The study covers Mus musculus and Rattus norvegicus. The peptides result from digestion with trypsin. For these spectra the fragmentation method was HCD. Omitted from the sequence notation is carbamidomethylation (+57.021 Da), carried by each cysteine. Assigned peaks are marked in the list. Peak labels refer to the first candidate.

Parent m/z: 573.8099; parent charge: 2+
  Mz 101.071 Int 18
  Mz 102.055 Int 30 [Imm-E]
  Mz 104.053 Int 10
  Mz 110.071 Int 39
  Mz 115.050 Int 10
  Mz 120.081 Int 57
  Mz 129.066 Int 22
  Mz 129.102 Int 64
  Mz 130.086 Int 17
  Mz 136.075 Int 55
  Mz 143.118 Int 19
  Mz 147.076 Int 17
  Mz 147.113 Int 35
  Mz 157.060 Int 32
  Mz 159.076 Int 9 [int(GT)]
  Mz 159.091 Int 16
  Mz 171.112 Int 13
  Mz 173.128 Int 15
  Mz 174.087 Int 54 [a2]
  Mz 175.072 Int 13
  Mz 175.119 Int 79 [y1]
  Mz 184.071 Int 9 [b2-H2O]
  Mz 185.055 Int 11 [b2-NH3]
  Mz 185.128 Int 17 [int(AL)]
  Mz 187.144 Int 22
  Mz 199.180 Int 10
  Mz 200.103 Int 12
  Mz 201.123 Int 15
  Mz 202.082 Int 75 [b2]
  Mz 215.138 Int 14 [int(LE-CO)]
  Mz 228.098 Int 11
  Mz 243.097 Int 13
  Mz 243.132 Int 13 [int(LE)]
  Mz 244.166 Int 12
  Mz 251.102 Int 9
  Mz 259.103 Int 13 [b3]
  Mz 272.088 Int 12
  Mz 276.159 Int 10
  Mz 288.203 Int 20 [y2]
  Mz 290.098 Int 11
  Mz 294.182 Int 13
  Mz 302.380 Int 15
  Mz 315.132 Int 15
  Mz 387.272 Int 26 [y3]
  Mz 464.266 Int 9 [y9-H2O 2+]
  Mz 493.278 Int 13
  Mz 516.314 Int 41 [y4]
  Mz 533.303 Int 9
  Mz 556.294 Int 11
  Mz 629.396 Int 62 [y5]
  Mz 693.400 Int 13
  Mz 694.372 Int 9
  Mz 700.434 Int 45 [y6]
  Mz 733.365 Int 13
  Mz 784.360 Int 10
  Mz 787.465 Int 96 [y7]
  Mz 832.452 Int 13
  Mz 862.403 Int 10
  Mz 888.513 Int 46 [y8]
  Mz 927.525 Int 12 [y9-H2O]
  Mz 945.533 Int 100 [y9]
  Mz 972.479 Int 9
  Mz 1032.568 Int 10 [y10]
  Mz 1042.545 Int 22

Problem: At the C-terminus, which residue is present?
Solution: Arginine, written R.

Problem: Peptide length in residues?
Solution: Peptide length = 11 residues.

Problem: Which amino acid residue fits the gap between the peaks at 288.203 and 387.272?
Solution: The two peaks differ by 99.069; this matches valine (V), residue mass 99.068.

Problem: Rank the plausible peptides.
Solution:
1) NSGTSALEVLR (very strong, 99%)

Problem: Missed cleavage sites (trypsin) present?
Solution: Zero missed sites.